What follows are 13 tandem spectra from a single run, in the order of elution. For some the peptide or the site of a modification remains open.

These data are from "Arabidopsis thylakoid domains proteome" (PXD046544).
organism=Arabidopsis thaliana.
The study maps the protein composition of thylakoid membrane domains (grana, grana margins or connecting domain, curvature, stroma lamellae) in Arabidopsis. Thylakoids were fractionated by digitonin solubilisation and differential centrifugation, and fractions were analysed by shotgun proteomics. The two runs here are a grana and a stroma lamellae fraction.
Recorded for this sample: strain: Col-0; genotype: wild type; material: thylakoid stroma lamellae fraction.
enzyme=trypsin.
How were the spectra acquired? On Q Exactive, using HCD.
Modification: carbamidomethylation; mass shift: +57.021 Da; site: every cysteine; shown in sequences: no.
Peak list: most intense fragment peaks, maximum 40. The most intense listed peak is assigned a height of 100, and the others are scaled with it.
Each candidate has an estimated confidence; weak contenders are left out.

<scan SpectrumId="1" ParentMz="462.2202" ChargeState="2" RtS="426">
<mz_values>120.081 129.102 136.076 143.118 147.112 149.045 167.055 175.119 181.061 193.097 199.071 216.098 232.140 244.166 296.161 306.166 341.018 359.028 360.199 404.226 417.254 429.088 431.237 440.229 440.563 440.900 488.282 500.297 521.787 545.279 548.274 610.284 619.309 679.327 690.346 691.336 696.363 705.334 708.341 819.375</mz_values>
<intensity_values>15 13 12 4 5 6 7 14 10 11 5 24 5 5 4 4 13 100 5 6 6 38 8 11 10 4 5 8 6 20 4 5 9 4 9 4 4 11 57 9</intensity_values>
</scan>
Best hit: SQYNAQGR (high, 99%)
Modified residues: none; Molecular formula: C37H58N14O14; Stretches of unproven order: S1-Q2
Identified fragments: 708.34 -> y6, 216.10 -> b2, 545.28 -> y5, 175.12 -> y1, 136.08 -> immonium Y, 819.38 -> y7-NH3, 431.24 -> y4, 232.14 -> y2, 199.07 -> b2-NH3, 360.20 -> y3

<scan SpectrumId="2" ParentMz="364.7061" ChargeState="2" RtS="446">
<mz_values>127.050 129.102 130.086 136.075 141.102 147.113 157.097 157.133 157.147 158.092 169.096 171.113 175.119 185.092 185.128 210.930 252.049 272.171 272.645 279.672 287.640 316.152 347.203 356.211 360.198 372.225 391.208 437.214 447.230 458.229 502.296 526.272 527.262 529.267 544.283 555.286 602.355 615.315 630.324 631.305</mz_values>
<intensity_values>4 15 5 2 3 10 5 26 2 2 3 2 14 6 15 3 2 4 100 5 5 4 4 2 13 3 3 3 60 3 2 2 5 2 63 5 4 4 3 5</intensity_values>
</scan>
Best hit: LAPSANR (high, 99%)
Modified residues: none; Molecular formula: C30H53N11O10; Stretches of unproven order: A5-N6
Identified fragments: 272.65 -> y5++, 544.28 -> y5, 447.23 -> y4, 157.13 -> a2, 185.13 -> b2, 175.12 -> y1, 360.20 -> y3, 185.09 -> internal PS, 157.10 -> internal PS-CO, 527.26 -> y5-NH3, 615.32 -> y6, 141.10 -> internal AP-CO, 169.10 -> internal AP, 158.09 -> y1-NH3, 526.27 -> y5-H2O

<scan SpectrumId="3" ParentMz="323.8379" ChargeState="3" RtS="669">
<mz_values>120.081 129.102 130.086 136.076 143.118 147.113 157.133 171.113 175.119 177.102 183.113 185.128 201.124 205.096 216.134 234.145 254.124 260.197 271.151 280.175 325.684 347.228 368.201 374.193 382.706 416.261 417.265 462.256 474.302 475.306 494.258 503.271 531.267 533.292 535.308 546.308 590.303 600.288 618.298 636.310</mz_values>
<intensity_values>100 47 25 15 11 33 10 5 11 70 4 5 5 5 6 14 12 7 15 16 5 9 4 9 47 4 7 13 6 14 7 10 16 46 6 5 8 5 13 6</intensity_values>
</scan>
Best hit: GFNRPYSK as its M+1 isotope (high, 99%)
Modified residues: none; Molecular formula: C44H65N13O12; Stretches of unproven order: G1-F2, P5-Y6
Identified fragments: 120.08 -> immonium F, 177.10 -> a2, 382.71 -> y6++, 129.10 -> y1-H2O, 147.11 -> y1, 130.09 -> y1-NH3, 531.27 -> internal NRPY, 136.08 -> immonium Y, 271.15 -> internal NR, 234.15 -> y2, 374.19 -> y6-NH3++, 494.26 -> y4, 216.13 -> y2-H2O, 205.10 -> b2, 325.68 -> y5++, 368.20 -> internal NRP

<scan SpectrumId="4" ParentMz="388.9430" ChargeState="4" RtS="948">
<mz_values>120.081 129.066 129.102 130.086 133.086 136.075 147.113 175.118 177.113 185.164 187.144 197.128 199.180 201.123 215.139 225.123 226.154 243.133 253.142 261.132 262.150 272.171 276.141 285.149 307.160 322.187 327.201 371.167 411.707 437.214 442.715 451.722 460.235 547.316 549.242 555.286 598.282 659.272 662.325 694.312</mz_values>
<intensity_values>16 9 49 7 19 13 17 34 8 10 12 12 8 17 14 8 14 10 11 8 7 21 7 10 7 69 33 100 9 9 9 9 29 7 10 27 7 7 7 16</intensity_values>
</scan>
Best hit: M[Oxidation]KLEDPKEQDFR as its M+1 isotope (high, 99%)
Modified residues: oxidation on M1; Molecular formula: C66H106N18O23S; Stretches of unproven order: M1-K2, L3-D5, E8-Q9
Identified fragments: 322.19 -> y2, 175.12 -> y1, 460.24 -> y7++, 120.08 -> immonium F, 694.31 -> y5, 437.21 -> y3, 411.71 -> y6++, 451.72 -> y7-NH3++, 598.28 -> internal PKEQD, 276.14 -> b2, 307.16 -> y7+++

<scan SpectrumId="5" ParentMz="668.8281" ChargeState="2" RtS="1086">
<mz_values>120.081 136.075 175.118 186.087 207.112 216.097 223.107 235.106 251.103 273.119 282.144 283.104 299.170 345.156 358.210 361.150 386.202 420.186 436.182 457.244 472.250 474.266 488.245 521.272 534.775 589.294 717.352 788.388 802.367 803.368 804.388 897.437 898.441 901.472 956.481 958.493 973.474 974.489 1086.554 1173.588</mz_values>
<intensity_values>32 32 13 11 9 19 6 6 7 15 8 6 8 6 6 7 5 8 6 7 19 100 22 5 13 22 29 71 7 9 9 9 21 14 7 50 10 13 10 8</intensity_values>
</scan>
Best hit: no reliable match

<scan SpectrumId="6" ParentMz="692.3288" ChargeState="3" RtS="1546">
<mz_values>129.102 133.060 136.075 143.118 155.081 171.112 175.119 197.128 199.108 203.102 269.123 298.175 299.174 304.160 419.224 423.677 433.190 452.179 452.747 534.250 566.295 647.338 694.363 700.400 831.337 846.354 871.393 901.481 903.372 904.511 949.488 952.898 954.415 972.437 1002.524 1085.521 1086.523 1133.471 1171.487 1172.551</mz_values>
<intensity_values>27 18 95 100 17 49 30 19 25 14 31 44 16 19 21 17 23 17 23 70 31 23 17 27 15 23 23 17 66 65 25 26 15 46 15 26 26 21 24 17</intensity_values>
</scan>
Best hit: RSGGGM[Dioxidation]GGPGGPGNPLQFGQSK (very low, 35%)
Identified fragments: 903.37 -> b11, 566.30 -> y5, 129.10 -> y1-H2O, 1171.49 -> b14, 846.35 -> b10, 452.75 -> y8++, 419.22 -> y4, 423.68 -> b10++

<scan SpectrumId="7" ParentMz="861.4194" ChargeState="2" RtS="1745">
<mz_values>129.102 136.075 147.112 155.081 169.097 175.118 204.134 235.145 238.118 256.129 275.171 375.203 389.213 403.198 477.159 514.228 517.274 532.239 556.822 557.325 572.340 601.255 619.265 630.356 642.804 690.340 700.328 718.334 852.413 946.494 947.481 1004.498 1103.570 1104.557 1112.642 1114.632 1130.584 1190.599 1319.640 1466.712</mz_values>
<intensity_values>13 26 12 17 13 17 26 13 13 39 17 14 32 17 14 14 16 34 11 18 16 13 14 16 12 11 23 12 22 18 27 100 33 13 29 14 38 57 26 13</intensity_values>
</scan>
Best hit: PGTFESVGSTELQNAGK (high, 99%)
Modified residues: none; Molecular formula: C73H116N20O28; Stretches of unproven order: P1-G2, S9-E11
Identified fragments: 1004.50 -> y10, 1190.60 -> y12, 256.13 -> b3, 532.24 -> b5, 1103.57 -> y11, 389.21 -> y4, 947.48 -> y9, 204.13 -> y2, 1319.64 -> y13, 700.33 -> b7-H2O, 852.41 -> precursor-H2O++, 275.17 -> y3, 155.08 -> b2, 403.20 -> b4, 517.27 -> y5, 630.36 -> y6, 619.27 -> b6, 514.23 -> b5-H2O, 375.20 -> a4, 1466.71 -> y14, 238.12 -> b3-H2O, 601.26 -> b6-H2O, 129.10 -> y1-H2O, 147.11 -> y1, 718.33 -> b7, 690.34 -> a7

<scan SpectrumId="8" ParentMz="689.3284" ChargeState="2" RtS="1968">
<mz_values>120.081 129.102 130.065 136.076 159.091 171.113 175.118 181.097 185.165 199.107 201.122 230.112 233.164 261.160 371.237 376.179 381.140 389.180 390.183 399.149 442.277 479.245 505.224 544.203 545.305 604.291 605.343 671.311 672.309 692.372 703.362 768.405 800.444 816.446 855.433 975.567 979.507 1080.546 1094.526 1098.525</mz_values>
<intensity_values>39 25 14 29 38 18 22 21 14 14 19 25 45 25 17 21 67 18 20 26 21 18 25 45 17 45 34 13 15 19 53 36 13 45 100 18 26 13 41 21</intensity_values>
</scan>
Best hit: [Formyl]-GDPTYLVVENDK (fairly high, 85%)
Modified residues: formylation on the N-terminus; Molecular formula: C60H92N14O23; Stretches of unproven order: G1-P3, N10-K12
Identified fragments: 855.43 -> b8-H2O, 381.14 -> b4-H2O, 703.36 -> y6, 816.45 -> y7, 604.29 -> y5, 544.20 -> b5-H2O, 136.08 -> immonium Y, 979.51 -> y8, 399.15 -> b4, 129.10 -> y1-H2O, 505.22 -> y4, 181.10 -> internal PT-H2O, 376.18 -> y3, 171.11 -> internal PT-CO, 199.11 -> internal PT, 1080.55 -> y9

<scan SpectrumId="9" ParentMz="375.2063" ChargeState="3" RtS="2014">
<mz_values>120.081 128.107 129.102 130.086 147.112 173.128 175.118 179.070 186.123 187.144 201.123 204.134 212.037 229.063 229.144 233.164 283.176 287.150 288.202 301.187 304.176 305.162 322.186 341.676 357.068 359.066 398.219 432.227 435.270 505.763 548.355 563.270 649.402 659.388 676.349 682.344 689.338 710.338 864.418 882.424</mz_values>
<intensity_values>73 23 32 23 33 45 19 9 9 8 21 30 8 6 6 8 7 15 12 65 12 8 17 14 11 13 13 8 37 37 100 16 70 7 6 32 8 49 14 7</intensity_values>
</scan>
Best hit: IFRW[Oxidation]GFPGK (medium, 70%)
Identified fragments: 120.08 -> immonium F, 301.19 -> y3, 505.76 -> y8++, 147.11 -> y1, 129.10 -> y1-H2O, 204.13 -> y2, 130.09 -> y1-NH3, 563.27 -> internal FRW[Oxidation]G, 186.12 -> y2-H2O, 233.16 -> a2, 432.23 -> y7++, 283.18 -> y3-H2O, 676.35 -> b5

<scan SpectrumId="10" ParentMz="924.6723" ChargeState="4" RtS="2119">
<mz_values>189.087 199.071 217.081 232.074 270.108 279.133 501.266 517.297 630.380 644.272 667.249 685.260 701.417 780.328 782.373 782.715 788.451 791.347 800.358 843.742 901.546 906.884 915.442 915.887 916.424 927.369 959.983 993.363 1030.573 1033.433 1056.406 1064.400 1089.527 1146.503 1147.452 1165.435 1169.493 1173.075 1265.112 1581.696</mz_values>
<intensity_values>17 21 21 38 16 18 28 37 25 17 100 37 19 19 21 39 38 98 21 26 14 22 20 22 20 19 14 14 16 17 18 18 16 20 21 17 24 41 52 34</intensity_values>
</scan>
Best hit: DTAGSESESEATPSPAEESGSGEDKEVEISAIGAEIK as its M+2 isotope (fairly high, 90%)
Modified residues: none; Molecular formula: C150H241N39O69; Stretches of unproven order: D1-T2, A3-E10, P13-S14, P15-E18, S19-V27, E28-I29, G33-K37
Identified fragments: 1265.11 -> y25++, 1173.08 -> y23++, 788.45 -> y8, 517.30 -> y5, 843.74 -> y25+++, 630.38 -> y6, 199.07 -> b2-H2O, 217.08 -> b2, 701.42 -> y7, 1064.40 -> b11, 189.09 -> a2, 1030.57 -> y10, 270.11 -> b3-H2O, 959.98 -> y19++, 993.36 -> b10

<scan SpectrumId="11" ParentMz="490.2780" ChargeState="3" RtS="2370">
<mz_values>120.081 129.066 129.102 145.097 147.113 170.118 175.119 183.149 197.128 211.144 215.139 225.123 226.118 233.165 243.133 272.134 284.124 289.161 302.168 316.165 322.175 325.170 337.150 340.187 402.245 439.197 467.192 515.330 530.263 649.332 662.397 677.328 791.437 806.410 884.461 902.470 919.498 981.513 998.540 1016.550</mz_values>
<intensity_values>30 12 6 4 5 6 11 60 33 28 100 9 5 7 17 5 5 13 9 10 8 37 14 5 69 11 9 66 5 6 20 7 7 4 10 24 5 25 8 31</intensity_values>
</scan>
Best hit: EIPLPQEFILNR (medium, 75%)
Identified fragments: 215.14 -> a2, 402.25 -> y3, 515.33 -> y4, 183.15 -> internal IP-CO, 1016.55 -> y8, 120.08 -> immonium F, 211.14 -> internal IP, 902.47 -> y7-NH3, 662.40 -> y5, 243.13 -> b2, 289.16 -> y2, 175.12 -> y1, 225.12 -> b2-H2O, 998.54 -> y8-H2O, 322.18 -> b3-H2O, 791.44 -> y6, 272.13 -> y2-NH3, 226.12 -> internal PQ, 919.50 -> y7, 340.19 -> b3

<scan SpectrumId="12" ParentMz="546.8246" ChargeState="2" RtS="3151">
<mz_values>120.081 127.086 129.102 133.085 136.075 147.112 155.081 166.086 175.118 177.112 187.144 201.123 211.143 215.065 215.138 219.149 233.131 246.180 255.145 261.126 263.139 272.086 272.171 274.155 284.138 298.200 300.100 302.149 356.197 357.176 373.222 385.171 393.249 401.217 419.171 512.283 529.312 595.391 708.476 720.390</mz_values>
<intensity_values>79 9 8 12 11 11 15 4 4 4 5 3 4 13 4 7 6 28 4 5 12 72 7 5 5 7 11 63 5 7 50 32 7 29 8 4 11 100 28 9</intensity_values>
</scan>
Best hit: [Formyl]-DAGLLPLLPR (fairly high, 85%)
Modified residues: formylation on the N-terminus; Molecular formula: C50H85N13O14; Stretches of unproven order: D1-A2, P6-L8
Identified fragments: 595.39 -> y5, 272.09 -> b3, 385.17 -> b4, 708.48 -> y6, 215.07 -> b2, 298.20 -> y5++, 357.18 -> a4, 272.17 -> y2, 255.15 -> y2-NH3, 175.12 -> y1

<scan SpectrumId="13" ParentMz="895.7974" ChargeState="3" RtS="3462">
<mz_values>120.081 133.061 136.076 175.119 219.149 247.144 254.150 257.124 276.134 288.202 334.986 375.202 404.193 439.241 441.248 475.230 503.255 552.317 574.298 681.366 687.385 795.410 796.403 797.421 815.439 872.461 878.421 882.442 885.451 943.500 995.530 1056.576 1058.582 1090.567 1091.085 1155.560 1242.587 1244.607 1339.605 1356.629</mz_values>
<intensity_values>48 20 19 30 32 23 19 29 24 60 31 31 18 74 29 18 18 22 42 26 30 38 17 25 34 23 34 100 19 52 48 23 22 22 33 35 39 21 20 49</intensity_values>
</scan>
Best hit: VFQQALQGAIGTLNSCLSNELH[Oxidation]LR (medium, 75%)
Identified fragments: 288.20 -> y2, 943.50 -> b9, 120.08 -> immonium F, 574.30 -> b5, 815.44 -> b7, 219.15 -> a2, 375.20 -> b3, 687.39 -> b6, 175.12 -> y1, 441.25 -> internal QQAL, 257.12 -> internal QGA, 797.42 -> y6, 247.14 -> b2, 872.46 -> b8, 1056.58 -> b10, 1244.61 -> y10, 404.19 -> internal FQQ, 503.26 -> b4, 475.23 -> internal FQQA